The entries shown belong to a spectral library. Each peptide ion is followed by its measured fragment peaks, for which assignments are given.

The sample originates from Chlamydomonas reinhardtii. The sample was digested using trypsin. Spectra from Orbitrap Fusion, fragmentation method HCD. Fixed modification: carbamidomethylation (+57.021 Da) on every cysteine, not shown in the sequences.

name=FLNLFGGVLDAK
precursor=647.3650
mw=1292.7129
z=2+
120.081 | 340 = immonium F
129.102 | 53 = y1-H2O
173.479 | 275
173.484 | 999
198.066 | 43
200.139 | 130 = y2-H2O
204.499 | 44
218.150 | 133 = y2
228.134 | 114 = internal LN
233.165 | 549 = a2
252.045 | 39
254.906 | 41
261.160 | 222 = b2
264.679 | 40
281.492 | 41
333.176 | 78 = y3
340.442 | 42
355.244 | 42
357.620 | 40
364.641 | 41
375.202 | 426 = b3
378.154 | 43
396.876 | 43
407.190 | 41
445.265 | 41
490.333 | 41
503.810 | 42
506.482 | 43
510.304 | 42
550.685 | 51
564.062 | 39
589.299 | 44
598.771 | 41
602.165 | 47
602.350 | 64 = y6
619.159 | 40
627.359 | 40
629.141 | 40
634.373 | 41
635.356 | 62 = b5
659.372 | 441 = y7
662.121 | 42
662.351 | 39
681.420 | 40
713.155 | 40
715.660 | 39
781.106 | 39
788.428 | 40 = y8-H2O
804.041 | 42
806.441 | 488 = y8
849.762 | 40
872.453 | 41
877.582 | 43
919.526 | 128 = y9
949.509 | 41
978.197 | 45
988.964 | 47
1033.565 | 250 = y10
1056.355 | 43
1063.357 | 40
1064.913 | 41
1103.000 | 47
1128.351 | 46
1218.494 | 42
Chance of being right: 99%

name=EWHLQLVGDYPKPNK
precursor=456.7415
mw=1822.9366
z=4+
110.071 | 36 = immonium H
129.102 | 96 = y1-H2O
130.086 | 44 = y1-NH3
136.076 | 244 = immonium Y
147.113 | 46 = y1
173.482 | 999
185.165 | 66
201.123 | 89
226.155 | 133 = internal PK
229.155 | 37
250.905 | 33
251.102 | 68
251.149 | 39 = internal HL
275.406 | 34
341.181 | 50 = y3-NH3
351.088 | 32
358.208 | 210 = y3
366.949 | 42
371.751 | 38
372.695 | 80
373.712 | 39 = y6^2
374.214 | 41
379.208 | 47 = internal HLQ
412.487 | 34
414.973 | 34
416.351 | 33
433.593 | 39
433.843 | 34
435.177 | 286 = b3-H2O
459.737 | 374 = y8^2
509.272 | 198 = y9^2
548.261 | 118 = b4-H2O
565.288 | 146 = internal WHLQ
565.814 | 42 = y10^2
583.355 | 207 = y5
623.830 | 34
676.321 | 262 = b5-H2O
744.382 | 45
746.419 | 38 = y6
760.113 | 33
771.470 | 36
789.405 | 50 = b6-H2O
793.434 | 33
811.698 | 34
824.304 | 35
894.112 | 35
894.550 | 37
894.821 | 37
918.468 | 90 = y8
1034.845 | 33
1063.483 | 33
1068.020 | 40
1124.526 | 33
1186.407 | 33
1255.408 | 32
1314.983 | 44
1341.311 | 36
1342.064 | 34
1388.214 | 37
1392.456 | 34
1409.209 | 35
1412.625 | 36
1694.089 | 33
1786.270 | 35
Chance of being right: 99%

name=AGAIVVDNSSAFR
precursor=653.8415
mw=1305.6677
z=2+
110.499 | 21
110.501 | 12
127.087 | 22
129.066 | 42 = b2
129.102 | 11
155.082 | 149
157.134 | 62 = internal AI-CO
171.149 | 22 = internal VV-CO
172.108 | 26 = a3
173.479 | 46
173.484 | 111
175.119 | 62 = y1
185.128 | 16 = internal AI
185.165 | 52 = internal IV-CO
199.144 | 14 = internal VV
200.098 | 13
200.103 | 281 = b3
213.160 | 42 = internal IV
228.134 | 34
242.150 | 30 = internal GAI
254.149 | 37
268.165 | 29
271.176 | 42
285.192 | 376 = a4
285.201 | 12
299.171 | 132
313.176 | 10
313.187 | 321 = b4
322.187 | 21 = y2
339.239 | 16
341.218 | 40 = internal GAIV
367.234 | 71
384.260 | 134 = a5
393.224 | 16 = y3
398.239 | 33
412.255 | 223 = b5
440.287 | 14
448.216 | 11 = y8^2
452.470 | 11
466.302 | 18
480.256 | 56 = y4
483.329 | 20 = a6
497.751 | 16 = y9^2
511.324 | 29 = b6
554.293 | 21 = y10^2
567.288 | 80 = y5
626.350 | 16 = b7
644.834 | 13 = precursor-H2O^2
663.323 | 10 = y6-H2O
680.362 | 10
681.331 | 249 = y6
779.333 | 28 = y7-NH3
796.358 | 536 = y7
877.416 | 18 = y8-H2O
878.399 | 38 = y8-NH3
895.427 | 999 = y8
950.420 | 10
976.486 | 21 = y9-H2O
977.471 | 29 = y9-NH3
994.495 | 863 = y9
1107.578 | 36 = y10
Chance of being right: 99%